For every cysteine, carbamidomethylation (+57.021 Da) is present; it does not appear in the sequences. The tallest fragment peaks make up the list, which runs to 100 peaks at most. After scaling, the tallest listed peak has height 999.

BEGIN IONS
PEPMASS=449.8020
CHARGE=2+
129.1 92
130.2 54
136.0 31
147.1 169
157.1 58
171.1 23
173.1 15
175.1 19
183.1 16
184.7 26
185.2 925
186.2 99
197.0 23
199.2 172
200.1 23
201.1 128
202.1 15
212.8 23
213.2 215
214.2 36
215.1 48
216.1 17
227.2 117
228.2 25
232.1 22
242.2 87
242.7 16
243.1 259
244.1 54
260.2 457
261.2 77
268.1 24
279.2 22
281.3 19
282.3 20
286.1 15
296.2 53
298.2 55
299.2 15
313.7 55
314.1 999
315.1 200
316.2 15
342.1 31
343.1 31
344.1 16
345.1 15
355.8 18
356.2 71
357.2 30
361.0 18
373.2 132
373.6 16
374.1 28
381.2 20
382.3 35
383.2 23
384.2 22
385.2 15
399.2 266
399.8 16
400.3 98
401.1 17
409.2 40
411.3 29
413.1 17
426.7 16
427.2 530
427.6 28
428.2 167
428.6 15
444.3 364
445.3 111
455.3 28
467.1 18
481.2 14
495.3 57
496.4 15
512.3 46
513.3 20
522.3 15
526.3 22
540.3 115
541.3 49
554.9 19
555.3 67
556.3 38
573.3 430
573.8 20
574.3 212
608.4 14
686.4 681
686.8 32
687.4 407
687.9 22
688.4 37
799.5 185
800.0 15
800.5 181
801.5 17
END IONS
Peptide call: VLIEAILK (99%)
Elemental formula: C43H79N9O11
Calculated mass: 897.5899 Da
Mass error: -0.5 ppm
Intensity explained: 50%
Cleavages seen: 7 of 7
From protein: Thioesterase (Tery_1343, Q116B6)
Position in protein: 239-246
Measured neutral mass: 897.589 Da
Order not fixed by the main ion series: none
Ions assigned: 147.1 y1; 260.2 y2; 373.2 y3; 444.3 y4; 573.3 y5; 686.4 y6; 799.5 y7; 213.2 b2; 455.3 b4; 526.3 b5; 129.1 y1-H2O; 242.2 y2-H2O; 243.1 y2-NH3; 356.2 y3-NH3; 555.3 y5-H2O; 185.2 a2; 298.2 a3; 427.2 y4-NH3 or a4; 445.3 y4 iso1

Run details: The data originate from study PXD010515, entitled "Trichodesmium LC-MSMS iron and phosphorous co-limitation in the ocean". The biological source of the sample is Trichodesmium erythraeum IMS101. Recorded for this sample: strain: IMS101. The protease here was trypsin. The peptides were measured on Orbitrap Fusion. MS2 resolution: low (0.5 m/z tolerance).